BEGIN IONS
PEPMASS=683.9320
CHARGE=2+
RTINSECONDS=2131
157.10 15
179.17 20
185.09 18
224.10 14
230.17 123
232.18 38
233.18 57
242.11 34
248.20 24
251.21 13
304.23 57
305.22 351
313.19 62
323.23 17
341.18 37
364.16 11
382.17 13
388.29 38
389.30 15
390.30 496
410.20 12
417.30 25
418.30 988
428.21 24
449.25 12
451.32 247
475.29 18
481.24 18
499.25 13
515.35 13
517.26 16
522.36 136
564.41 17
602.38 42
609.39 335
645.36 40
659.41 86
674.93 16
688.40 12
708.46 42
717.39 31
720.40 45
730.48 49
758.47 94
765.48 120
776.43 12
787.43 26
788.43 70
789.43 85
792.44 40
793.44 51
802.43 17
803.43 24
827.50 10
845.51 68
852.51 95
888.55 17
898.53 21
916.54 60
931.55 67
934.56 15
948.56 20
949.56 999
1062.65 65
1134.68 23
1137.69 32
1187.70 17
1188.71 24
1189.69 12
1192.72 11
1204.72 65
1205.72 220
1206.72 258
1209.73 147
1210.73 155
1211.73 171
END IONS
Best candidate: [+304.2071]-LPSGVSAK[+304.2071] (very high, 99%)
Modifications: a TMTpro tag on the N-terminus and a TMTpro tag on K8
Chemical formula: C49[13C]14H109N11[15N]4O17
Calculated monoisotopic mass: 1365.8477 Da
Bonds covered: 7 of 7
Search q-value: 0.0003
Organism: Homo sapiens
Annotated peaks: y1 = 451.32; y2 = 522.36; y3 = 609.39; y4 = 708.46; y5 = 765.48; y6 = 852.51; y7 = 949.56; y7^2 = 475.29; b1 = 418.30; b2 = 515.35; b3 = 602.38; b4 = 659.41; b5 = 758.47; b6 = 845.51; b7 = 916.54; y7-18 = 931.55; b6-18 = 827.50; b7-18 = 898.53; a1 = 390.30; a5 = 730.48; a7 = 888.55; prec-18^2 = 674.93; GV internal = 157.10; PS internal = 185.09; PSG-18 internal = 224.10; PSG internal = 242.11; PSGV internal = 341.18; PSGVS internal = 428.21; PSGVSA internal = 499.25; intact tag = 305.22

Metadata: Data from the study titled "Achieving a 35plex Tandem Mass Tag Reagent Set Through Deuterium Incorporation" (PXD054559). The biological material was derived from Homo sapiens. Recorded for this sample: material: cells. Proteolysis: trypsin. Which fragmentation method? HCD.